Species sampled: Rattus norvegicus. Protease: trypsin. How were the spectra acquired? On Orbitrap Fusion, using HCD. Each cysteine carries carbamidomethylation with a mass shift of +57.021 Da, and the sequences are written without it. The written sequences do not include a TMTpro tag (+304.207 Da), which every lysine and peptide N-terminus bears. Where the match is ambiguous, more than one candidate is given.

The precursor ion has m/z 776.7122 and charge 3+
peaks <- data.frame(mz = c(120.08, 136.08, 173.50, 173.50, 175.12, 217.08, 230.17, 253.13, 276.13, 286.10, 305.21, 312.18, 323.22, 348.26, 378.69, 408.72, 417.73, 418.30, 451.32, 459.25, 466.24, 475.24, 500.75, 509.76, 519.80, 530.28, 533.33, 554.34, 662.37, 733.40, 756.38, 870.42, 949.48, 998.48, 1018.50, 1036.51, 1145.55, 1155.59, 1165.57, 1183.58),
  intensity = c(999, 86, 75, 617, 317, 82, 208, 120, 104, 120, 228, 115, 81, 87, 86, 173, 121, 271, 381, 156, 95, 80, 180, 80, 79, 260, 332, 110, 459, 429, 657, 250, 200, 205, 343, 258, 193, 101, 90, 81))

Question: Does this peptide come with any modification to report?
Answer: Negative.

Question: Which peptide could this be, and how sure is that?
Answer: LDEATDSFFQNPEAFHR
Match confidence: 0.99

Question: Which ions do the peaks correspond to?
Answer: 120.08 (imm F); 175.12 (y(1)); 217.08 (internal-TD); 276.13 (internal-FQ); 305.21 (whole tag); 312.18 (y(2)); 378.69 (y(6)(2+)); 418.30 (b(1)); 459.25 (y(3)); 530.28 (y(4)); 533.33 (b(2)); 662.37 (b(3)); 733.40 (b(4)); 756.38 (y(6)); 870.42 (y(7)); 949.48 (b(6)); 998.48 (y(8)); 1018.50 (b(7)-H2O); 1036.51 (b(7)); 1145.55 (y(9)); 1155.59 (a(8)); 1165.57 (b(8)-H2O); 1183.58 (b(8))